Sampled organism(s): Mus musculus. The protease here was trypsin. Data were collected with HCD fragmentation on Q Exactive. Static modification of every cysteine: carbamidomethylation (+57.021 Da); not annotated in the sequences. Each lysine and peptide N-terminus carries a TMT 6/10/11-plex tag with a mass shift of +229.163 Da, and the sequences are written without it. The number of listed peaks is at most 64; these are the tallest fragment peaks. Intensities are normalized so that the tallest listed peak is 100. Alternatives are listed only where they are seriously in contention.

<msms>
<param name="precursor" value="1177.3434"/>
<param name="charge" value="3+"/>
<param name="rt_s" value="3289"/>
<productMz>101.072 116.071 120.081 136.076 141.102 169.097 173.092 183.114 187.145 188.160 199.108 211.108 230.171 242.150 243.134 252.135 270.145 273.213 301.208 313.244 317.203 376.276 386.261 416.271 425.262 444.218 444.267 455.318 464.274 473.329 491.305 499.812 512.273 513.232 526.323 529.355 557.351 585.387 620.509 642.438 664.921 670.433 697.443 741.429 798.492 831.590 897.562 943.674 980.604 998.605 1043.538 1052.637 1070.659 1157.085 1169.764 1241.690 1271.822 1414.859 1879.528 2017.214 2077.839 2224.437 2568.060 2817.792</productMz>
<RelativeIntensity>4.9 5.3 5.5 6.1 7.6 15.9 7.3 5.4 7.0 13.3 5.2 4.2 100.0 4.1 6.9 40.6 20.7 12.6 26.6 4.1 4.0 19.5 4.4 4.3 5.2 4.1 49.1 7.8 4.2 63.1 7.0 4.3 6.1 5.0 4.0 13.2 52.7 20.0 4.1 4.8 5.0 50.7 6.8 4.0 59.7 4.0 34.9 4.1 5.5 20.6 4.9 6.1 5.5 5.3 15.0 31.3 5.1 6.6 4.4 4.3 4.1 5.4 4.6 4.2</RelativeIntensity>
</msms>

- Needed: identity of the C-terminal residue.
  It is lysine (K).

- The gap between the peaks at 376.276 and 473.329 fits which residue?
  The two peaks differ by 97.053; this matches proline (P), residue mass 97.053.

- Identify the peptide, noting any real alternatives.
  {"AE[Methyl]LIQVTAGDPATLEYTVSGTPELKPK": "90%"}

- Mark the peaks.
  101.072 = imm. Q; 136.076 = imm. Y; 141.102 = PA-CO internal; 169.097 = PA internal; 173.092 = TA internal; 199.108 = TP internal; 230.171 = whole tag; 242.150 = IQ internal; 243.134 = LE internal; 252.135 = PAT-H2O internal; 270.145 = PAT internal; 273.213 = a1; 301.208 = b1; 376.276 = y1; 416.271 = a2; 444.267 = b2; 455.318 = y2-H2O; 473.329 = y2; 512.273 = PATLE internal; 529.355 = a3; 557.351 = b3; 585.387 = y6++; 642.438 = a4; 670.433 = b4; 697.443 = PELK internal; 798.492 = b5; 897.562 = b6; 943.674 = y4; 980.604 = b7-H2O; 998.605 = b7; 1169.764 = y6; 1241.690 = b10; 1414.859 = y9

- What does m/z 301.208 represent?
  The ion observed at m/z 301.208 is b1. It represents the first residue (A), charge 1+.

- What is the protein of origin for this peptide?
  Titin (Ttn, A2ASS6), residues 4911 to 4937.